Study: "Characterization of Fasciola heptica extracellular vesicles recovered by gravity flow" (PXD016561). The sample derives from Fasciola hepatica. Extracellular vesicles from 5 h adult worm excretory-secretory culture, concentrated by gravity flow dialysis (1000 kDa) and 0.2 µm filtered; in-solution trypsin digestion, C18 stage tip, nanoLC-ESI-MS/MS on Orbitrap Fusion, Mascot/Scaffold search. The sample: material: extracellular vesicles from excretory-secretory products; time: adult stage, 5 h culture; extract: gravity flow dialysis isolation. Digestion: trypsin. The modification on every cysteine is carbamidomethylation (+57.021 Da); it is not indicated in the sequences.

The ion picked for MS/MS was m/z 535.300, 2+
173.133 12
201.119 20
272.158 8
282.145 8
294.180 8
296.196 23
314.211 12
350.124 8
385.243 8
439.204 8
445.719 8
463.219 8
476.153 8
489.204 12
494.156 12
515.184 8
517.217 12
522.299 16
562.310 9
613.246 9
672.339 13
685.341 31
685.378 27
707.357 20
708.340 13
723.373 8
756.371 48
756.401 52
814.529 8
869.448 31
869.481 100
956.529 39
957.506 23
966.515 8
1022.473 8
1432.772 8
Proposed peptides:
1. LSLAYDLFK	0.99
Elemental formula: C52H80N10O14
Cleavages seen: 6 of 8
Organism: Fasciola hepatica
Precursor neutral mass: 1068.585 Da
Order not fixed by the main ion series: D6-L7, F8-K9
Assignments:
173.133 12 a2
201.119 20 n/a
272.158 8 n/a
282.145 8 n/a
294.180 8 y2
296.196 23 b3-H2O
314.211 12 b3
350.124 8 n/a
385.243 8 b4
439.204 8 n/a
445.719 8 n/a
463.219 8 n/a
476.153 8 n/a
489.204 12 n/a
494.156 12 n/a
515.184 8 n/a
517.217 12 n/a
522.299 16 y4
562.310 9 n/a
613.246 9 n/a
672.339 13 n/a
685.341 31 n/a
685.378 27 n/a
707.357 20 n/a
708.340 13 n/a
723.373 8 n/a
756.371 48 n/a
756.401 52 y6
814.529 8 n/a
869.448 31 n/a
869.481 100 y7
956.529 39 y8
957.506 23 n/a
966.515 8 n/a
1022.473 8 n/a
1432.772 8 n/a